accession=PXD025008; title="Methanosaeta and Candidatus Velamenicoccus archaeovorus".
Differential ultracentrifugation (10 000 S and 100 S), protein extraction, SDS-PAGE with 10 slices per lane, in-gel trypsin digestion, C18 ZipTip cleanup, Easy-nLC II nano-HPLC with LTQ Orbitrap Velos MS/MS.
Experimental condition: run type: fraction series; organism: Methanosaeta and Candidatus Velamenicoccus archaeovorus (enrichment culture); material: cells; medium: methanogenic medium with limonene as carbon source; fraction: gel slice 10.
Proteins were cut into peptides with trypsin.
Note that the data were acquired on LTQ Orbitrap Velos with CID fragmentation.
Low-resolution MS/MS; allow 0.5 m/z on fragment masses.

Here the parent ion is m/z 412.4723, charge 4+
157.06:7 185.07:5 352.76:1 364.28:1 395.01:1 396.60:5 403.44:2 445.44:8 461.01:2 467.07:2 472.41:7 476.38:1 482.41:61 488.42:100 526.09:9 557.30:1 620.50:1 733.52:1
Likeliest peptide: AIEDKM(ox)PLLSEKEK
ID confidence: very strong, 99%
Mods: oxidation on M6
Calculated mass: 1645.8597 Da
Mass error: +0.3 ppm
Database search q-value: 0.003
Fragment assignments: 488.42 y12+++, 482.41 y12-H2O+++, 526.09 y13+++, 445.44 y11+++, 157.06 a2, 472.41 y8++, 185.07 b2